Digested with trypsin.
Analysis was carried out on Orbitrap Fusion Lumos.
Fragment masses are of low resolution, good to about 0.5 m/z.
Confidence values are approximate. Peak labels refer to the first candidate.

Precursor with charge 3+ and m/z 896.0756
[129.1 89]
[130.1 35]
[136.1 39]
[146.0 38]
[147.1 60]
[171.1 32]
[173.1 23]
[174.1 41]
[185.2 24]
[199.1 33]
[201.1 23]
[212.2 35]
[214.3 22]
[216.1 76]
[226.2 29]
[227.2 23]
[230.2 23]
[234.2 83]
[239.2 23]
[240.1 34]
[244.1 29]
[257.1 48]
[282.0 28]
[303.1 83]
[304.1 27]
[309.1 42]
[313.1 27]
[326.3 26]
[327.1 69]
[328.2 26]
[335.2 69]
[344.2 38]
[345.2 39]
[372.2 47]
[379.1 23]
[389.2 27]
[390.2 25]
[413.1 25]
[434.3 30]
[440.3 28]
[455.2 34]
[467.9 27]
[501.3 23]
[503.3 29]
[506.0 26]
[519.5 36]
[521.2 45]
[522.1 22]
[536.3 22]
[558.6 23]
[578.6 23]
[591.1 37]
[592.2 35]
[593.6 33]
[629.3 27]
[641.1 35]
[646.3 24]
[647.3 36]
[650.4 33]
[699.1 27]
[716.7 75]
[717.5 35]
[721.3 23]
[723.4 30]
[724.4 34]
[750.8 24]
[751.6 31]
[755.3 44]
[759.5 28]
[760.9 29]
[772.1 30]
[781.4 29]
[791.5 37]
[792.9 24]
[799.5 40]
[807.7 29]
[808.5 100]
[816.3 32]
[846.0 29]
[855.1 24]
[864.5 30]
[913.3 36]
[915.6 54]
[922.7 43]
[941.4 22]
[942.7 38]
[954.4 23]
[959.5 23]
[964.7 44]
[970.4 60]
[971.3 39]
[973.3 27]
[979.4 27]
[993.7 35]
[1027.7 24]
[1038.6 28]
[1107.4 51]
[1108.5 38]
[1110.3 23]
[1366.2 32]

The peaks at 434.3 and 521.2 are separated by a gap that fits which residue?
A residue mass of 87.0, that of serine (S), matches the observed gap of 86.9.

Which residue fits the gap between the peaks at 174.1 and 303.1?
The residue mass of glutamate (E) is 129.0, which matches the gap of 129.0.

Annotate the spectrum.
y1 +K: 147.1
y2 +S: 234.2
y3 +T: 335.2
y4 +V: 434.3
y5 +S: 521.2
y7 +YA: 755.3
y9 +SA: 913.3
y10 +G: 970.4
y11 +H: 1107.4
y14++ +PNL: 716.7
y18++: 964.7
b1 +[Acetyl]-M: 174.1
b2 +E: 303.1
b5 +SQQ: 646.3
y1-H2O: 129.1
y5-H2O: 503.3
y15-H3PO4++: 750.8
b5-NH3: 629.3
b13-H2O++: 781.4
a1: 146.0
immonium Y: 136.1
y10 13C: 971.3
y11 13C: 1108.5

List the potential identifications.
[Acetyl]-MESQQLSQNS[Phospho]PNLHGSAYASVTSK
Estimated probability: 98%

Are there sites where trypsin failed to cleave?
Missed cleavages: none.

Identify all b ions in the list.
b1, b2 and b5.

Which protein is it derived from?
Transposon Ty2-DR1 Gag polyprotein (TY2A-DR1, Q12392), residues 1 to 24 (other genes whose proteins hold it: 1).

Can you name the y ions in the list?
y1, y2, y3, y4, y5, y7, y9, y10, y11, y14 and y18.